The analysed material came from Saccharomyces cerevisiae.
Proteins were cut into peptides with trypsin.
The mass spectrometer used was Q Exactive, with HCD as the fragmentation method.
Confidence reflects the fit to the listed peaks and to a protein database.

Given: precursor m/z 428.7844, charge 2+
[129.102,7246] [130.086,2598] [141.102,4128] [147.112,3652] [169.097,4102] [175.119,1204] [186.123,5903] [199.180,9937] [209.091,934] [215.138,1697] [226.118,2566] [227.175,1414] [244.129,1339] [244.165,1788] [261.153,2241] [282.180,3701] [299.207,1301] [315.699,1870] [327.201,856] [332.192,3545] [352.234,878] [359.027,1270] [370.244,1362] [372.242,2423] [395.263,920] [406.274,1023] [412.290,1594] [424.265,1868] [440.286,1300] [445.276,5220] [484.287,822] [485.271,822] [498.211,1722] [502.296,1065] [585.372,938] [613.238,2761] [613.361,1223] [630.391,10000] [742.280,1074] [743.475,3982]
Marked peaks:
129.102 → y(1)-H2O
130.086 → y(1)-NH3
147.112 → y(1)
199.180 → a(2)
227.175 → b(2)
244.129 → y(2)-NH3
261.153 → y(2)
299.207 → internal-LK[+57.0215]
315.699 → y(5)(2+)
332.192 → y(3)
370.244 → internal-K[+57.0215]LA
372.242 → y(6)(2+)
395.263 → b(3)-NH3
412.290 → b(3)
445.276 → y(4)
484.287 → internal-K[+57.0215]LAN
613.361 → y(5)-NH3
630.391 → y(5)
743.475 → y(6)
Putative peptide: LLK[+57.0215]LANK, probability 0.90
Calculated mass: 855.5542 Da
Precursor mass error: +0.1 ppm
Share of listed intensity explained: 60%
Bonds covered: 6 of 6
Precursor neutral mass: 855.554 Da